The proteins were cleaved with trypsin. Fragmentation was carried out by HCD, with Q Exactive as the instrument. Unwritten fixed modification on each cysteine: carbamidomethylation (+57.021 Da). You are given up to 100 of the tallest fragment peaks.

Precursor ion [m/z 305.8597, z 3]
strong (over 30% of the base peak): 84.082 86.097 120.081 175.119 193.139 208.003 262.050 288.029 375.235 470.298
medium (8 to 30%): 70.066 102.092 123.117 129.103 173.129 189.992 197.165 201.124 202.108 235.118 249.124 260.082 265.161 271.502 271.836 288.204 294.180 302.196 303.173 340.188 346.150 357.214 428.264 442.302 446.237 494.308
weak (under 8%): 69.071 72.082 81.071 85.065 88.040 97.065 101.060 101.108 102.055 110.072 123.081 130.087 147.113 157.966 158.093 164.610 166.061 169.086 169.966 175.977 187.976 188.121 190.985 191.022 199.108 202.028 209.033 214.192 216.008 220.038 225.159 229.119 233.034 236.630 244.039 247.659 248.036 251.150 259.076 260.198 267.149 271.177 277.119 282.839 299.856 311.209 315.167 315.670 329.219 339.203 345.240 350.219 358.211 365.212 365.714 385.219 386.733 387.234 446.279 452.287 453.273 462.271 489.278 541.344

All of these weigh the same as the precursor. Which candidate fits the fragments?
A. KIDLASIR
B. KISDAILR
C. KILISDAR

Candidate A.

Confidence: 0.99
Marked peaks: imm. K-NH3 84.082, imm. L/I 86.097, imm. D 88.040, a1 101.108, y1-NH3 158.093, y1 175.119, y3(2+) 188.121, a2 214.192, b2-NH3 225.159, y2-NH3 271.177, y2 288.204, p-H2O(3+) 299.856, a3 329.219, b3-H2O 339.203, b3-NH3 340.188, b3 357.214, y3-NH3 358.211, y3 375.235, y4-H2O 428.264, a4 442.302, b4-H2O 452.287, b4-NH3 453.273, b4 470.298